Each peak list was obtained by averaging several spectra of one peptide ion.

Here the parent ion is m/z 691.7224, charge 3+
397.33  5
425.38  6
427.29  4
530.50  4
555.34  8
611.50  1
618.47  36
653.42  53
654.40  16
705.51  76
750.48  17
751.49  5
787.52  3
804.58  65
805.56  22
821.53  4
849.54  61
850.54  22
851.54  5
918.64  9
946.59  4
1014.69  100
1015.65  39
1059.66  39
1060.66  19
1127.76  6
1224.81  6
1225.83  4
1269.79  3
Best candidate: GEMHVVPVPLPLVSGLSSVR (90%)
Mods: none | Calculated monoisotopic mass: 2072.1452 Da | Share of listed intensity explained: 97% | Bond coverage: 8 of 19 | Order not shown by the fragments: G1-V6, P11-L12, G15-R20
Explained peaks:
m/z 618.47: y6
m/z 705.51: y7
m/z 804.58: y8
m/z 1014.69: y10
m/z 1127.76: y11
m/z 1224.81: y12
m/z 653.42: b6
m/z 750.48: b7
m/z 849.54: b8
m/z 425.38: b8++
m/z 946.59: b9
m/z 1059.66: b10
m/z 530.50: b10++
m/z 1269.79: b12
m/z 787.52: y8-NH3
m/z 427.29: a4
m/z 821.53: a8
m/z 918.64: a9
m/z 654.40: b6 M+1
m/z 751.49: b7 M+1
m/z 805.56: y8 M+1
m/z 850.54: b8 M+1
m/z 1015.65: y10 M+1
m/z 1060.66: b10 M+1
m/z 1225.83: y12 M+1

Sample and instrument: The sample was sourced from Zea mays. Fragmentation by HCD. Expect fragment mass errors of up to 0.5 m/z.